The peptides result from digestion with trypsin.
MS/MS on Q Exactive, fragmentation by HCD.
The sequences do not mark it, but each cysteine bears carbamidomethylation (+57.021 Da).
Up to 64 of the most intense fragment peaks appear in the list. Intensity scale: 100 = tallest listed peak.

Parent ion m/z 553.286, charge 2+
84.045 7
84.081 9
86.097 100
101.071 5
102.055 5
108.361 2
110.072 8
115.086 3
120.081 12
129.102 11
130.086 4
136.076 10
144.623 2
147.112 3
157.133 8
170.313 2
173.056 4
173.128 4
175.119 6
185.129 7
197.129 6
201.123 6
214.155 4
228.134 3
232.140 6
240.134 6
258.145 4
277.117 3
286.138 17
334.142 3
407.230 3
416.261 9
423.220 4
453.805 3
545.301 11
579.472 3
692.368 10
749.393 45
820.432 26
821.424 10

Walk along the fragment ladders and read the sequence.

For the precursor at m/z 553.286 in charge state 2+, the neutral mass is 1104.557 Da.

y series from the C-terminal end, starting value H2O + H+ (19.018):
y1 175.119: +156.101 = R
y2 232.140: +57.021 = G
y4 416.261: +184.121 = possibly A + L/I
y5 545.301: +129.040 = E
y6 692.368: +147.067 = F
y7 749.393: +57.025 = G
y8 820.432: +71.039 = A
Last y ion to MH+: 285.13 = possibly E + R, or V + W

The b series goes from the N-terminus, and its starting value is a proton (1.007):
b2 173.056: +172.049 = possibly D + G
b3 286.138: +113.082 = L/I

These singly charged ions give only part of the sequence: [gap 172.049]LAGFE[gap 184.121]GR. L is written for L/I.

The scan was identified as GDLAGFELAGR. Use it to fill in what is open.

172.049 Da is GD, whose residues add up to 172.048.
184.121 Da is LA, whose residues add up to 184.121.
Peptide mass: 1104.556 Da (calculated).

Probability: 0.99
Marked peaks: 84.045 imm(E-18); 86.097 imm(L/I); 102.055 imm(E); 120.081 imm(F); 157.133 LA-28 internal; 173.056 b(2); 175.119 y(1); 185.129 LA internal; 232.140 y(2); 258.145 a(3); 277.117 FE internal; 286.138 b(3); 334.142 GFE internal; 416.261 y(4); 545.301 y(5); 692.368 y(6); 749.393 y(7); 820.432 y(8)